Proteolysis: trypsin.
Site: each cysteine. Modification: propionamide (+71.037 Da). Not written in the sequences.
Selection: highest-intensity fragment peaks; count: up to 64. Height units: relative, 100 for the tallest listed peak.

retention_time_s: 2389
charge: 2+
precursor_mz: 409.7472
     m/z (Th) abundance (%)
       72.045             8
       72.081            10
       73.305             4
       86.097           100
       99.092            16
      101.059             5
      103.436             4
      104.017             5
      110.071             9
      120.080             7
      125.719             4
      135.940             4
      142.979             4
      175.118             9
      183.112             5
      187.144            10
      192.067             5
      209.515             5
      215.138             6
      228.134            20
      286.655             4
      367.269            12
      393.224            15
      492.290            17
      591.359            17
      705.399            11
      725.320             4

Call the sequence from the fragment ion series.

The precursor at m/z 409.7472, charge 2+, has a neutral mass of 817.480 Da.

Here is the y series, read from the C-terminus and starting from water plus a proton (19.018):
y1 175.118: +156.100 = R
y3 393.224: +218.106 = a mass that would fit A + F
y4 492.290: +99.066 = V
y5 591.359: +99.069 = V
y6 705.399: +114.040 = N
Subtracting the last y ion from MH+: 113.09 = L/I

Sequence with mass gaps: LNVV<218.106>R. L = Leu or Ile.

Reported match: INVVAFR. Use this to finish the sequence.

218.106 = AF (calculated 218.106)
Peptide mass: 817.481 Da (calculated).

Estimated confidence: almost certain, 99%
Peak identities: 72.081 = V immonium, 86.097 = L/I immonium, 120.080 = F immonium, 175.118 = y_1, 228.134 = b_2, 393.224 = y_3, 492.290 = y_4, 591.359 = y_5, 705.399 = y_6